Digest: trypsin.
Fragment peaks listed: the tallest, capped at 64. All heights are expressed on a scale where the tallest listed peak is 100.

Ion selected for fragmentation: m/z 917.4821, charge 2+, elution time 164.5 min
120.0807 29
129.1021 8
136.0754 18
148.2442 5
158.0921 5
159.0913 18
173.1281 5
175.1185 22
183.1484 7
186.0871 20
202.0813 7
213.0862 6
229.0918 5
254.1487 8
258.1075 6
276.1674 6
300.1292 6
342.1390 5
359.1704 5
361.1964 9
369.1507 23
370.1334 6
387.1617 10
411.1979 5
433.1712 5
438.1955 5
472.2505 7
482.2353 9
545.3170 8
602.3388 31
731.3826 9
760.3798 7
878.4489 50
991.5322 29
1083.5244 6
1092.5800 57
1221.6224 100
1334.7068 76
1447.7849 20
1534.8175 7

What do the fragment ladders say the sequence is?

Neutral mass 1832.950 Da (precursor m/z 917.4821, 2+).

y ladder, read from the C-terminal end, beginning with water plus a proton (19.018):
y1 175.1185: +156.1007 = R
y2 361.1964: +186.0779 = W
y4 545.3170: +184.1206 = possibly A + L/I
y5 602.3388: +57.0218 = G
y6 731.3826: +129.0438 = E
y7 878.4489: +147.0663 = F
y8 991.5322: +113.0833 = L/I
y9 1092.5800: +101.0478 = T
y10 1221.6224: +129.0424 = E
y11 1334.7068: +113.0844 = L/I
y12 1447.7849: +113.0781 = L/I
y13 1534.8175: +87.0326 = S
What remains between the final y ion and the whole peptide (MH+)? 299.14 = a stretch of undetermined residues

b ladder from the N-terminus, baseline proton = 1.007:
b2 186.0871: +185.0798 = possibly A + N, or G + Q
b3 300.1292: +114.0421 = N
b4 387.1617: +87.0325 = S

What the steps support is <185.0798>NSLLETLFEG<184.1206>WR; they leave the rest open. Mass does not tell L from I, so L stands for either.

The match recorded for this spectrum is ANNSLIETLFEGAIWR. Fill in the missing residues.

The gap of 185.0798 is AN, calculated 185.080.
The gap of 184.1206 is AI, calculated 184.121.
Calculated mass 1832.942 Da; observed 1832.950 Da.

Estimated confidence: 99%
Ions assigned:
120.0807: Imm-F
158.0921: a2
159.0913: Imm-W
175.1185: y1
186.0871: b2
202.0813: int. NS
229.0918: int. NN
258.1075: int. EGA
300.1292: b3
361.1964: y2
369.1507: b4-18
370.1334: b4-17
387.1617: b4
482.2353: b5-18
545.3170: y4
602.3388: y5
731.3826: y6
878.4489: y7
991.5322: y8
1092.5800: y9
1221.6224: y10
1334.7068: y11
1447.7849: y12
1534.8175: y13